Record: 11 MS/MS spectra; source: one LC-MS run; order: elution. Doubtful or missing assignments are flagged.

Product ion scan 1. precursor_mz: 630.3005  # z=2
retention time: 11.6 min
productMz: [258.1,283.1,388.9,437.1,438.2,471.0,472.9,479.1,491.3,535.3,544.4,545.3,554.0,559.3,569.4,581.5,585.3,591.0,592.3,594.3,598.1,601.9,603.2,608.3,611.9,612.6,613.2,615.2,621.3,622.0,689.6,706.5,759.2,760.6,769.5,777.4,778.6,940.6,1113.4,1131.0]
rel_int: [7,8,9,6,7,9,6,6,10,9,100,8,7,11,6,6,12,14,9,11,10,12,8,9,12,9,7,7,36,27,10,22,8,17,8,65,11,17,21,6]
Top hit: GDFYANTSKEK (0.99)
Fragment annotation: 258.1 -> y2-H2O, 471.0 -> y8^2, 491.3 -> y4, 535.3 -> y9-H2O^2, 544.4 -> y9^2, 592.3 -> y5, 601.9 -> y10^2, 621.3 -> prec-H2O^2, 706.5 -> y6, 769.5 -> b7, 777.4 -> y7, 940.6 -> y8, 1113.4 -> b10

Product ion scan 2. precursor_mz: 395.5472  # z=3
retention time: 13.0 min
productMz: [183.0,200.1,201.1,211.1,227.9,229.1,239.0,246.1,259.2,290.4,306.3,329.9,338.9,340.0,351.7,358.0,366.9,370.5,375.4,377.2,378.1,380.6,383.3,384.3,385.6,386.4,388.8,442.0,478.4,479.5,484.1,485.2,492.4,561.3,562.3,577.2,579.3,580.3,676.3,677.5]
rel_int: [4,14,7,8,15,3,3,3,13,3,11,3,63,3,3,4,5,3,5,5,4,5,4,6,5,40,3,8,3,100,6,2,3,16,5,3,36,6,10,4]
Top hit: NLPKEEVEAR (0.90)
Fragment annotation: 200.1 -> a2, 211.1 -> b2-NH3, 246.1 -> y2, 366.9 -> y6^2, 479.5 -> y8^2

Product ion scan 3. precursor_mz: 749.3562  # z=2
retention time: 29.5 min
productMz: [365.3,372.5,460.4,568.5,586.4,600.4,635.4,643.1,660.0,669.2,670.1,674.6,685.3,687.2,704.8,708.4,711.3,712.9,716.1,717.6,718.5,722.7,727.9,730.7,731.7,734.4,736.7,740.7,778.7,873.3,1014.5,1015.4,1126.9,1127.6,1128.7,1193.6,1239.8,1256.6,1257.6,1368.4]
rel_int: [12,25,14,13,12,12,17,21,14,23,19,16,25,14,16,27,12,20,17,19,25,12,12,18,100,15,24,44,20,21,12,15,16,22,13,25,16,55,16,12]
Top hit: LQENGTM[Oxidation]TEISMK (0.90)
Fragment annotation: 365.3 -> y3, 460.4 -> y4-H2O, 708.4 -> y6, 740.7 -> prec-H2O^2, 873.3 -> b8-H2O, 1127.6 -> y10, 1128.7 -> y10 13C, 1256.6 -> y11, 1257.6 -> y11 13C

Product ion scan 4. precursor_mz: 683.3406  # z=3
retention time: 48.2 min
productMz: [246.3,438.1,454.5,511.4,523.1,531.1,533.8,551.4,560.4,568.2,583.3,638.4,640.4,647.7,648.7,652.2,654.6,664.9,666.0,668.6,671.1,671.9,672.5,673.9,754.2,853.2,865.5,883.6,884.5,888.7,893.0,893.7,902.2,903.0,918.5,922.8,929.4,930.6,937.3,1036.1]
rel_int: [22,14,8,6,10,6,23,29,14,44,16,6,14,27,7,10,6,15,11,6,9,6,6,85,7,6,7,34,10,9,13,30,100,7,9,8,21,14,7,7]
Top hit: ERGITISTAHVEYETDAR (0.90)
Fragment annotation: 246.3 -> y2, 533.8 -> b10^2, 551.4 -> y9-H2O^2, 560.4 -> y9^2, 583.3 -> b11^2, 865.5 -> y7-H2O, 883.6 -> y7, 884.5 -> y7 13C, 893.0 -> b16-H2O^2, 902.2 -> b16^2

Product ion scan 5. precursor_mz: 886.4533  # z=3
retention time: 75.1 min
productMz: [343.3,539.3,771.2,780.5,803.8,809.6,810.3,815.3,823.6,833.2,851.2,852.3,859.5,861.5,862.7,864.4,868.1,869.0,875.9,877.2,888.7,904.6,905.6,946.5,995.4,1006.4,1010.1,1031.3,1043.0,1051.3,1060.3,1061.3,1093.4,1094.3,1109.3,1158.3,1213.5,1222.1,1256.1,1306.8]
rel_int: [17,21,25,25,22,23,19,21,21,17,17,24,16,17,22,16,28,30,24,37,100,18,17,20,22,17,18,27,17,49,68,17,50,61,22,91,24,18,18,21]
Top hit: SQQKC[Propionamide]EAAQAAGRFDDEIVPVPVK (0.90)
Fragment annotation: 343.3 -> y3, 539.3 -> y5, 771.2 -> y14^2, 995.4 -> y9, 1006.4 -> y19^2, 1060.3 -> b19^2, 1093.4 -> y20^2, 1158.3 -> b21^2, 1256.1 -> b23^2

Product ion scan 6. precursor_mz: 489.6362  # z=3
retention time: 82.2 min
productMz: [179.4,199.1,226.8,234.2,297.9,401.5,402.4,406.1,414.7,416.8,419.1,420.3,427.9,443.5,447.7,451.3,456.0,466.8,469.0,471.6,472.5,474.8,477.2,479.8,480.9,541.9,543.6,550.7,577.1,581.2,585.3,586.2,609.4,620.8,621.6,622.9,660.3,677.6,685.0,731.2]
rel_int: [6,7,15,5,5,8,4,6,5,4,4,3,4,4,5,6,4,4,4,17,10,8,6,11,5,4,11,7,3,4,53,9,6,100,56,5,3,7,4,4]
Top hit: LLAPGTQAIKDIVK (0.60)
Fragment annotation: 199.1 -> a2, 226.8 -> b5^2, 585.3 -> y11^2, 620.8 -> y12^2, 677.6 -> y13^2

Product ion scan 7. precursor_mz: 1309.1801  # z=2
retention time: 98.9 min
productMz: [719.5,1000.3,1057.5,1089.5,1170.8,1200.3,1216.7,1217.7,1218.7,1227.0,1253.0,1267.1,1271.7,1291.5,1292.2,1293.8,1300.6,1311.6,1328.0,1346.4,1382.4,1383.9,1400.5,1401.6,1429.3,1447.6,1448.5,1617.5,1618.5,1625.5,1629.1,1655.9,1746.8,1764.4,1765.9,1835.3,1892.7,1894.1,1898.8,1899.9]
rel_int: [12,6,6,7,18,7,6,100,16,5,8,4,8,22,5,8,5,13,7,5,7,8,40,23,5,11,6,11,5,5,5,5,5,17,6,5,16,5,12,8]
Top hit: LAKGELLGAFGLTEPGAGTDASGQQTK (0.90)
Fragment annotation: 719.5 -> y7, 1000.3 -> b10, 1057.5 -> b11, 1170.8 -> b12, 1217.7 -> y13, 1218.7 -> y13 13C, 1253.0 -> y26^2, 1271.7 -> b13, 1346.4 -> y14, 1400.5 -> b14, 1401.6 -> b14 13C, 1447.6 -> y15, 1448.5 -> y15 13C, 1617.5 -> y17, 1618.5 -> y17 13C, 1746.8 -> y18-H2O, 1765.9 -> b19-H2O, 1892.7 -> y20, 1898.8 -> b20, 1899.9 -> b20 13C

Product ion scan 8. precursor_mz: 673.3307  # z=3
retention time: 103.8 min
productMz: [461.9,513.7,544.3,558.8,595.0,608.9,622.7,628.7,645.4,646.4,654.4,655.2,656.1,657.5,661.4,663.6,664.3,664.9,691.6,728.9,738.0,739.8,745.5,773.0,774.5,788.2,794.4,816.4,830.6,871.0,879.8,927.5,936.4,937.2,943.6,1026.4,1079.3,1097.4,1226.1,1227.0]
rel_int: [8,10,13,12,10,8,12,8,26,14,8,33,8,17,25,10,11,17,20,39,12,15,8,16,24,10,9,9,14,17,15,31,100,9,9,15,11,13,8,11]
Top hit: EFKLDDYDAFETGQVIK (0.99)
Fragment annotation: 513.7 -> b8^2, 544.3 -> y5, 622.7 -> b10^2, 645.4 -> y6, 646.4 -> y6 13C, 728.9 -> b12-H2O^2, 738.0 -> b12^2, 774.5 -> y7, 830.6 -> b14^2, 871.0 -> b15-H2O^2, 879.8 -> b15^2, 927.5 -> b16-H2O^2, 936.4 -> b16^2, 1026.4 -> b8, 1097.4 -> b9

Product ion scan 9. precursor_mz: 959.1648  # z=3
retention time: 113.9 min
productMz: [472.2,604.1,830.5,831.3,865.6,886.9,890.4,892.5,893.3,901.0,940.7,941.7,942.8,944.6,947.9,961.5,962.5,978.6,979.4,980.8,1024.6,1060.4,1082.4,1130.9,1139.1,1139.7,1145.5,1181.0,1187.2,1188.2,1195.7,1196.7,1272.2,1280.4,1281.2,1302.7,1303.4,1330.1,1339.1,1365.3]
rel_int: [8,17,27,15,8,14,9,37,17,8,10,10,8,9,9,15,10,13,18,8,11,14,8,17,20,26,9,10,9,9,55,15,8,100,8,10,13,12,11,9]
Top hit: TVADVLNDKDIQEIDYEAVRGVDGLK (0.90)
Fragment annotation: 604.1 -> y11^2, 830.5 -> y22^3, 892.5 -> y24^3, 1024.6 -> y18^2, 1082.4 -> y19^2, 1139.1 -> y20^2, 1195.7 -> y21^2, 1280.4 -> b23^2, 1302.7 -> y23^2, 1365.3 -> b25^2

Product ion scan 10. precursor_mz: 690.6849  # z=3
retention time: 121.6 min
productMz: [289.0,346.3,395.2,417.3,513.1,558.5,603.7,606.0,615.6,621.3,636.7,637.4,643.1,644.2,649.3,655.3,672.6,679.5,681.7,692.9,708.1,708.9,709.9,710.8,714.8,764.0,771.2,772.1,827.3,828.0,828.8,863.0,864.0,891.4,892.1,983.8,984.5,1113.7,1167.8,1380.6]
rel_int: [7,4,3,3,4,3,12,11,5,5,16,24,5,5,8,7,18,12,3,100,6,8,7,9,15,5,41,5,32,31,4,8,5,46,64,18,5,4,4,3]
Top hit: NC[Propionamide]GAILMNDMAHIAGLVGAK (0.90)
Fragment annotation: 289.0 -> b2, 346.3 -> b3, 395.2 -> y12^3, 417.3 -> b4, 513.1 -> b5-NH3, 603.7 -> b11^2, 615.6 -> y7, 649.3 -> y13^2, 714.8 -> y14^2, 764.0 -> b14^2, 771.2 -> y15^2, 827.3 -> y16^2, 863.0 -> y17^2, 891.4 -> y18^2

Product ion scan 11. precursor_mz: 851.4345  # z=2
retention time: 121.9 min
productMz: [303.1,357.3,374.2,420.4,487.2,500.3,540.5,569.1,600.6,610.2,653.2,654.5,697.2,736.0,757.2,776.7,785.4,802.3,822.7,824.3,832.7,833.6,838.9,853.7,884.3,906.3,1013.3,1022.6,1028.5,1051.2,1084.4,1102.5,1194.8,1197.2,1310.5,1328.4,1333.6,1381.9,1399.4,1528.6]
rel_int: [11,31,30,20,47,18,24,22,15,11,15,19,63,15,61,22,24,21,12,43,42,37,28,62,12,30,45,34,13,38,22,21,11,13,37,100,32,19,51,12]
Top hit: ETNLESEVEALIAQR (0.90)
Fragment annotation: 303.1 -> y2, 374.2 -> y3, 487.2 -> y4, 569.1 -> b5-H2O, 785.4 -> b7-H2O, 884.3 -> b8-H2O, 1013.3 -> b9-H2O, 1028.5 -> y9, 1084.4 -> b10-H2O, 1102.5 -> b10, 1310.5 -> b12-H2O

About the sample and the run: The sample is from Eubacterium maltosivorans. Eubacterium maltosivorans, a human intestinal acetogen, was grown on lactate plus acetate, on H2/CO2, or on glucose to find proteins involved in lactate use and in the Wood-Ljungdahl pathway. Cell proteomes from each growth condition (three biological replicates each) were compared. Experimental condition: material: cells; time: late exponential phase. Proteins were digested with trypsin. The mass spectrometer used was LTQ Orbitrap, with CID as the fragmentation method. Low-resolution MS/MS; allow 0.5 m/z on fragment masses.